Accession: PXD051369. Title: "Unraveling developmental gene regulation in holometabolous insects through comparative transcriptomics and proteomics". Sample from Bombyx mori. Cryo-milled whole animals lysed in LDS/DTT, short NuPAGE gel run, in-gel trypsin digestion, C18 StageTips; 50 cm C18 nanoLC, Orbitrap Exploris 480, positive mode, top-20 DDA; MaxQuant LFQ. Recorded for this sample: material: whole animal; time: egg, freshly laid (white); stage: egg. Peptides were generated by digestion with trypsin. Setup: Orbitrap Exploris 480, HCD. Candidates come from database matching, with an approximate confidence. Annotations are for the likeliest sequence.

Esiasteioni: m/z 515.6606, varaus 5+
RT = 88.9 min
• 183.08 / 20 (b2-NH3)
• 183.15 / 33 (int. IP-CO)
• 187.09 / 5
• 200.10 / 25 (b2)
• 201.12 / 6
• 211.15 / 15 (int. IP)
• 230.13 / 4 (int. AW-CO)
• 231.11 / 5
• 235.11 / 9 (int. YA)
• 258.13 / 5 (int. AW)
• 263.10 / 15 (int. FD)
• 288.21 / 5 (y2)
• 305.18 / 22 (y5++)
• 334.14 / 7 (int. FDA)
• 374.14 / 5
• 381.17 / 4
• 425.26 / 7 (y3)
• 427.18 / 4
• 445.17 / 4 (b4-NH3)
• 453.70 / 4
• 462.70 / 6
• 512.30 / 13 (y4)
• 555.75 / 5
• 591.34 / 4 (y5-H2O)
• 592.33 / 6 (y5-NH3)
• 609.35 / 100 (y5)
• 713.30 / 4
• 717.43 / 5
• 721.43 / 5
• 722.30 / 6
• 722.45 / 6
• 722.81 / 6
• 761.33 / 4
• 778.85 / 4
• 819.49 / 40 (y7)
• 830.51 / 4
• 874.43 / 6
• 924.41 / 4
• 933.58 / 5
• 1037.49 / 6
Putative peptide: AQFDAWYAQHDHTAIPIPSHLR, 0.90
Mods: none
Precursor error: +4.0 ppm
Share of listed intensity explained: 76%
Bond coverage: 6 of 21
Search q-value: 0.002
Precursor neutral mass: 2573.267 Da
Order not shown by the fragments: A1-Q2, F3-I15, P16-I17, L21-R22